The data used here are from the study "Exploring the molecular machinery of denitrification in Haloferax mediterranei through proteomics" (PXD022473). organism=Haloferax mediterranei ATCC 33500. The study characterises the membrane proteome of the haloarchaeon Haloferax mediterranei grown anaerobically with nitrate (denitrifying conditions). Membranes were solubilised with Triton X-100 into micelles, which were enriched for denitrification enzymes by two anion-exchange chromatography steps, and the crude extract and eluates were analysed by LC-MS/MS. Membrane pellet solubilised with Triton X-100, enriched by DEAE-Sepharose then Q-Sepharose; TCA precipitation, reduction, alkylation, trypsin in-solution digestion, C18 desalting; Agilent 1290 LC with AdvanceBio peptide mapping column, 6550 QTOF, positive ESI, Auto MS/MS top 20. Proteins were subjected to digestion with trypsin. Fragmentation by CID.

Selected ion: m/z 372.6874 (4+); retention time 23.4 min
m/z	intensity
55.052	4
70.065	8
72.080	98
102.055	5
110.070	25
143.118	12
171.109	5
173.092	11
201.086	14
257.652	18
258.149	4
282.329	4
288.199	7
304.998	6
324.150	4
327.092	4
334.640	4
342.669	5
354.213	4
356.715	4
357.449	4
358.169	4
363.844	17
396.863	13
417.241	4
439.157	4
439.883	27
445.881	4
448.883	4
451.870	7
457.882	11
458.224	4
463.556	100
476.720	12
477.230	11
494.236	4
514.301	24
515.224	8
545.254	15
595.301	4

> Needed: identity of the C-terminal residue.
Arginine, written R.

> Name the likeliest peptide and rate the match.
VAEVHGEDHPELR
Confidence: almost certain
Alternatives: none found

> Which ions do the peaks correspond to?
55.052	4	n/a
70.065	8	imm. P
72.080	98	imm. V
102.055	5	imm. E
110.070	25	imm. H
143.118	12	a2
171.109	5	n/a
173.092	11	internal AE-CO
201.086	14	internal AE
257.652	18	y4^2
258.149	4	n/a
282.329	4	n/a
288.199	7	y2
304.998	6	n/a
324.150	4	n/a
327.092	4	n/a
334.640	4	n/a
342.669	5	n/a
354.213	4	n/a
356.715	4	n/a
357.449	4	n/a
358.169	4	n/a
363.844	17	y9^3
396.863	13	y10^3
417.241	4	y3
439.157	4	internal HGED
439.883	27	y11^3
445.881	4	n/a
448.883	4	n/a
451.870	7	n/a
457.882	11	n/a
458.224	4	n/a
463.556	100	y12^3
476.720	12	y8^2
477.230	11	n/a
494.236	4	n/a
514.301	24	y4
515.224	8	n/a
545.254	15	y9^2
595.301	4	n/a

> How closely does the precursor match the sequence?
Theoretical m/z = 372.6864, thus error = +2.7 ppm.

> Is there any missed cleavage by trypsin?
Missed sites: 0.

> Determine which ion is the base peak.
That peak, m/z 463.556, is y12^3: the last 12 residues (AEVHGEDHPELR), charge 3+.

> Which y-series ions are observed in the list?
y2, y3, y4, y8, y9, y10, y11 and y12.